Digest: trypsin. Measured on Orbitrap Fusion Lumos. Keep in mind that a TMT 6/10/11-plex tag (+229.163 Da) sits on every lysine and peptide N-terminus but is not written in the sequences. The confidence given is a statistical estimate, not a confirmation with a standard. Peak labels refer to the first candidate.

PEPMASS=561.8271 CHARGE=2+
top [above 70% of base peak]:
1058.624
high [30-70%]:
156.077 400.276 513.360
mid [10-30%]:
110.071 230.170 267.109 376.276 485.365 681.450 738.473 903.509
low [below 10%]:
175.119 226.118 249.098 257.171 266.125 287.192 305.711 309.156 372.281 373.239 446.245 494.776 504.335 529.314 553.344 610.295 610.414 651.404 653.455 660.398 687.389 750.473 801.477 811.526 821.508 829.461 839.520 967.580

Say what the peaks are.
110.071 = Imm-H | 156.077 = y_1 | 226.118 = internal PAG | 230.170 = tag ion | 266.125 = y_2-H2O | 267.109 = y_2-NH3 | 287.192 = b_1 | 372.281 = a_2 | 400.276 = b_2 | 485.365 = a_3 | 513.360 = b_3 | 610.295 = y_6 | 610.414 = b_4 | 653.455 = a_5 | 681.450 = b_5 | 738.473 = b_6 | 811.526 = a_7 | 821.508 = b_7-H2O | 839.520 = b_7 | 967.580 = b_8

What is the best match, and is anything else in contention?
GLIPAGTQH 0.99

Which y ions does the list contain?
y1 and y6.

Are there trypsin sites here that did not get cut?
Missed cleavages: none.

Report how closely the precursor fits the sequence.
The calculated value is m/z 561.8271, and the resulting error is 0.0 ppm.